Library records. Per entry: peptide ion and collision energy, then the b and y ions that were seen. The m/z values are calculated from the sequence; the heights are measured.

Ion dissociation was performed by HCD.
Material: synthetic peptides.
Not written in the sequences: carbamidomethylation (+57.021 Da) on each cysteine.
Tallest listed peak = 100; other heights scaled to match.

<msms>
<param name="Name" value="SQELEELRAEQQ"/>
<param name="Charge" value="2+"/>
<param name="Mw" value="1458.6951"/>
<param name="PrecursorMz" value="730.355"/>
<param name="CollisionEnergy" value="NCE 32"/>
<mz>147.076 216.098 275.135 345.140 458.225 493.251 528.770 587.267 593.291 631.316 716.310 744.400 829.394 873.442 1002.485 1056.532 1115.569 1185.575 1244.612 1313.633</mz>
<abundance>5 100 6 66 8 1 1 4 1 23 3 32 2 42 73 6 53 22 64 7</abundance>
<ion>"y1" "b2" "y2" "b3" "b4" "b8(2+)" "b9(2+)" "b5" "b10(2+)" "y5" "b6" "y6" "b7" "y7" "y8" "b9" "y9" "b10" "y10" "b11"</ion>
</msms>

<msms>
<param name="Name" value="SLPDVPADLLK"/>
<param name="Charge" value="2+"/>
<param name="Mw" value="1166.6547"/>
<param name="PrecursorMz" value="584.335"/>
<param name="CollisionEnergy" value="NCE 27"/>
<mz>147.113 201.123 260.197 298.176 328.703 373.281 378.237 413.203 484.277 488.308 512.271 540.819 559.345 656.398 680.361 755.466 870.493 967.546</mz>
<abundance>1 5 1 1 1 1 1 1 100 1 1 1 1 20 1 6 5 21</abundance>
<ion>"y1" "b2" "y2" "b3" "y6(2+)" "y3" "y7(2+)" "b4" "y9(2+)" "y4" "b5" "y10(2+)" "y5" "y6" "b7" "y7" "y8" "y9"</ion>
</msms>

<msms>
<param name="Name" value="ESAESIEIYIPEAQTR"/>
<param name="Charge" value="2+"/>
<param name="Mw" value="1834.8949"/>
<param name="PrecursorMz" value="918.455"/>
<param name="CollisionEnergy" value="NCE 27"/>
<mz>175.119 288.119 417.162 504.194 617.278 701.358 746.320 814.442 859.404 977.505 1022.468 1090.589 1219.632 1332.716 1419.748</mz>
<abundance>14 7 7 7 6 100 13 33 12 69 7 30 49 11 9</abundance>
<ion>"y1" "b3" "b4" "b5" "b6" "y6" "b7" "y7" "b8" "y8" "b9" "y9" "y10" "y11" "y12"</ion>
</msms>

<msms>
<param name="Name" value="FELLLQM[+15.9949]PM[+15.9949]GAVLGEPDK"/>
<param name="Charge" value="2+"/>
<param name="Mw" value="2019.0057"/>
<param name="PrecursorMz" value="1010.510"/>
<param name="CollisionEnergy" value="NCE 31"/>
<mz>147.113 262.140 277.118 359.193 390.202 488.235 503.286 545.257 565.282 616.370 638.799 658.341 702.828 744.429 757.409 759.371 828.446 885.468 891.464 1032.503 1129.556 1276.591 1404.650 1517.734</mz>
<abundance>8 7 91 71 100 3 36 39 11 8 5 28 4 10 14 4 6 17 11 3 89 28 11 11</abundance>
<ion>"y1" "y2" "b2" "y3" "b3" "y4" "b4" "y5" "y11(2+)" "b5" "y12(2+)" "y6" "y13(2+)" "b6" "y7" "y14(2+)" "y8" "y9" "b7" "y10" "y11" "y12" "y13" "y14"</ion>
</msms>

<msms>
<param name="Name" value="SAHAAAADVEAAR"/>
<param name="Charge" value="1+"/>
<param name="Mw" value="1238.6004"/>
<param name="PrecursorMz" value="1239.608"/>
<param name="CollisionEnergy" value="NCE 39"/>
<mz>175.119 246.156 296.135 317.193 367.172 438.210 446.236 509.247 545.304 580.284 660.331 695.311 731.368 794.379 802.405 873.442 923.422 944.480 994.459 1065.496 1081.538</mz>
<abundance>40 8 91 41 82 71 11 48 100 22 8 44 4 12 5 4 13 5 7 4 3</abundance>
<ion>"y1" "y2" "b3" "y3" "b4" "b5" "y4" "b6" "y5" "b7" "y6" "b8" "y7" "b9" "y8" "y9" "b10" "y10" "b11" "b12" "y11"</ion>
</msms>

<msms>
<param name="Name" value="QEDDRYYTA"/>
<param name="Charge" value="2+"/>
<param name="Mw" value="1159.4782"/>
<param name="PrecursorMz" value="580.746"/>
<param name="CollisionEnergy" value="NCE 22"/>
<mz>191.103 258.108 354.166 485.699 536.223 673.330 788.357 807.327 903.384 970.390 1032.427</mz>
<abundance>100 16 10 18 51 7 8 9 43 46 7</abundance>
<ion>"y2" "b2" "y3" "b7(2+)" "b8(2+)" "y5" "y6" "b6" "y7" "b7" "y8"</ion>
</msms>